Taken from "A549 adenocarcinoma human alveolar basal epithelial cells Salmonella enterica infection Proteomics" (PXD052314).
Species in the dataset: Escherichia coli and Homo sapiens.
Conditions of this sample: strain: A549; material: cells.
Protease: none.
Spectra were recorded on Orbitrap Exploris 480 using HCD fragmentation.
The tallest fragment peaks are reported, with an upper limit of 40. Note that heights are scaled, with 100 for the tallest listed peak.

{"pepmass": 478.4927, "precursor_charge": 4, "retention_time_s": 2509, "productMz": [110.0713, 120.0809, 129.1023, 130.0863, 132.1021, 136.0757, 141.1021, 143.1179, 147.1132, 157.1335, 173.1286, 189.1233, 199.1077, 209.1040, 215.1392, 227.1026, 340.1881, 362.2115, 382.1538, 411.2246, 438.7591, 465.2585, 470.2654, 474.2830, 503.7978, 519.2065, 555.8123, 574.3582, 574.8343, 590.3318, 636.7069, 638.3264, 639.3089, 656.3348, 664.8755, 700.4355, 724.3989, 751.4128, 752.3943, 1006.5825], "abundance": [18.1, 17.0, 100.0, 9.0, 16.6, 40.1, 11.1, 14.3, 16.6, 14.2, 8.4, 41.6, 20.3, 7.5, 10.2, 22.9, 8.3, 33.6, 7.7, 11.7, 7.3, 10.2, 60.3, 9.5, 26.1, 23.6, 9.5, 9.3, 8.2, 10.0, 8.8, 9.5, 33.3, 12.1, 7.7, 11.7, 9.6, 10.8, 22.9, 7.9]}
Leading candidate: PEEYPM[Oxidation]AAPKVRFMTK
ID confidence: good
Modified residues: oxidation on M6 | Chemical formula: C86H135N21O24S2 | Calculated monoisotopic mass: 1909.9430 Da | Error: -0.7 ppm | Backbone bonds with an ion: 5 of 15 | Precursor neutral mass: 1909.942 Da
Annotated peaks:
y1: 147.11
y8: 1006.58
y8^2: 503.80
y10^2: 574.83
b2: 227.10
b4: 519.21
y1-18: 129.10
y1-17: 130.09
a2: 199.11
imm. F: 120.08
imm. Y: 136.08